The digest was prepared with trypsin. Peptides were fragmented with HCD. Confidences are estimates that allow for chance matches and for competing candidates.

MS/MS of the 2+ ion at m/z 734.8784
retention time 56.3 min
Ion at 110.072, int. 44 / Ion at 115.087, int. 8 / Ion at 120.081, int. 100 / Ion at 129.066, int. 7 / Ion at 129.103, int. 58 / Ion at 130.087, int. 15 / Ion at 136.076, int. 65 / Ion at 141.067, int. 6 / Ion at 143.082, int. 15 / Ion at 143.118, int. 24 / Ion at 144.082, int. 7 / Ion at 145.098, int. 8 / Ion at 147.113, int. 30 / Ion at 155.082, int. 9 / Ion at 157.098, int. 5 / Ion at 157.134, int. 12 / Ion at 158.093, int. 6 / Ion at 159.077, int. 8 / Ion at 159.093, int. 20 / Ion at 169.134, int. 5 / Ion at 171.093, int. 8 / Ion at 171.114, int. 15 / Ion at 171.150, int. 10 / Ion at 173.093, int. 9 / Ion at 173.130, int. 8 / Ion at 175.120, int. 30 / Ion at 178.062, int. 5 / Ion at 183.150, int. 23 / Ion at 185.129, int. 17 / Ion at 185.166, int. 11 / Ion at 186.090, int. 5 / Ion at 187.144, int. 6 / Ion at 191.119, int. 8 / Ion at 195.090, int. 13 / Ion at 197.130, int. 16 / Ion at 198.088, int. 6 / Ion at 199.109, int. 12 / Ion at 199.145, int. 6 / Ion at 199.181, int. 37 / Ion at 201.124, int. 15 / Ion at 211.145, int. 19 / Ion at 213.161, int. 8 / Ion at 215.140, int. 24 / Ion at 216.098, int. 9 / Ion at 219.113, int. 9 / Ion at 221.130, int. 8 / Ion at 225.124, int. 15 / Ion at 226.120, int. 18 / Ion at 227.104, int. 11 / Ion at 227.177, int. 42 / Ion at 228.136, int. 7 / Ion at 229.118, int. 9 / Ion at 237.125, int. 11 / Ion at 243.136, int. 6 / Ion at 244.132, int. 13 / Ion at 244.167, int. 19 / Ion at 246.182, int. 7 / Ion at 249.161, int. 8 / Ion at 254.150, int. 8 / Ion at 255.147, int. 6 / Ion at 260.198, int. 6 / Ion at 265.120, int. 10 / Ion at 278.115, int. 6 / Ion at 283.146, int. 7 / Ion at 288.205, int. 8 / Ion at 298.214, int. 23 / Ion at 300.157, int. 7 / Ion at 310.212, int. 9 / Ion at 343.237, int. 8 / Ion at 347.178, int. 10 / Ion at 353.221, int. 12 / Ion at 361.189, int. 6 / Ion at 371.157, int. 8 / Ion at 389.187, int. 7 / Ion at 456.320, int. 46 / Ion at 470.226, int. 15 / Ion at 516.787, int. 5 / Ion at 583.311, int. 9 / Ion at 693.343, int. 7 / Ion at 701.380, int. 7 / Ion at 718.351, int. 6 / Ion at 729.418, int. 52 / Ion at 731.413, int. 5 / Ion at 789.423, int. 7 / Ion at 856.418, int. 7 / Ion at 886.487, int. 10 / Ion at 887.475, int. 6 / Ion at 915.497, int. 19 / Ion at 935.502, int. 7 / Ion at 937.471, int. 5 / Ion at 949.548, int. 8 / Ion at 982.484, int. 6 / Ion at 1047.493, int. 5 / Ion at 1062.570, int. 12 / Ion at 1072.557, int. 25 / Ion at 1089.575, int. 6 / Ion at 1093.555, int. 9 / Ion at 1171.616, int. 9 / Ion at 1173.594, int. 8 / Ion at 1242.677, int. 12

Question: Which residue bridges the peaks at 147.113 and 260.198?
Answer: The difference is 113.085, which corresponds to leucine or isoleucine (L/I), residue mass 113.084.

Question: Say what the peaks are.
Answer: y1 +K 147.113, y2 +I 260.198, y7 729.418, y8 +W 915.497, y9 +F 1062.570, b2 +AA 143.082, b3 +T 244.132, y1-H2O 129.103, y1-NH3 130.087, b3-H2O 226.120, b4-H2O 389.187, a2 115.087, internal PGSE 371.157, internal PGSEV 470.226, internal PGSEVI 583.311, immonium F 120.081, immonium Y 136.076, immonium W 159.093

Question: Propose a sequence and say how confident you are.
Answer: AATYFWPGSEVIK (prob. 99%)

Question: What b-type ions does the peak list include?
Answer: b2 and b3.

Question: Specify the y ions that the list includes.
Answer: y1, y2, y7, y8 and y9.

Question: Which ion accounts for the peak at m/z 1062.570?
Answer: m/z 1062.570 is assigned as y9, that is, the last 9 residues (FWPGSEVIK), charge 1+.